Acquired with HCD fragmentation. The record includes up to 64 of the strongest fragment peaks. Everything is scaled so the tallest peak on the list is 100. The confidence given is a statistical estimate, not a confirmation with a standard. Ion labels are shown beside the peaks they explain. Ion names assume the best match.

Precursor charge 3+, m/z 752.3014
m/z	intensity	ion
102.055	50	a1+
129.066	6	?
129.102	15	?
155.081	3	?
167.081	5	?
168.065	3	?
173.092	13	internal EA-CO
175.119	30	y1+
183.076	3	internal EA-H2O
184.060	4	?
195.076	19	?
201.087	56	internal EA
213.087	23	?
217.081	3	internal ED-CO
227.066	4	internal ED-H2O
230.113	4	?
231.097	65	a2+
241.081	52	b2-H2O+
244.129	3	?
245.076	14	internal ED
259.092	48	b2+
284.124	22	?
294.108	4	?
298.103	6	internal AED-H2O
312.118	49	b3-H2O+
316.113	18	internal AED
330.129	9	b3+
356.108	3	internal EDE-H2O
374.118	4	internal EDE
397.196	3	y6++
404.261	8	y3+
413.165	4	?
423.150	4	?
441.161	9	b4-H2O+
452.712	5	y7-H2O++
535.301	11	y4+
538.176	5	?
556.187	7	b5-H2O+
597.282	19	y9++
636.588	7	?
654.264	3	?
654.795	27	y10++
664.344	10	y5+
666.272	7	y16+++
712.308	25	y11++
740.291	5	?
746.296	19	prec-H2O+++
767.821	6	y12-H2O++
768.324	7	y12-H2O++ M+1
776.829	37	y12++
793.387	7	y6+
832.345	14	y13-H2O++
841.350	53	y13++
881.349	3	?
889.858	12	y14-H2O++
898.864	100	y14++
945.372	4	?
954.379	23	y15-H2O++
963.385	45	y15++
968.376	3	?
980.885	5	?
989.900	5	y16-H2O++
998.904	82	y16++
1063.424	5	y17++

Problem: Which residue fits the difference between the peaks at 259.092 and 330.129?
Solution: Observed 71.037, residue mass 71.037, matched to alanine (A).

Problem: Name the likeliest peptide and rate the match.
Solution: EEAEDEEDDRDEEEMTKR, almost certain, 99%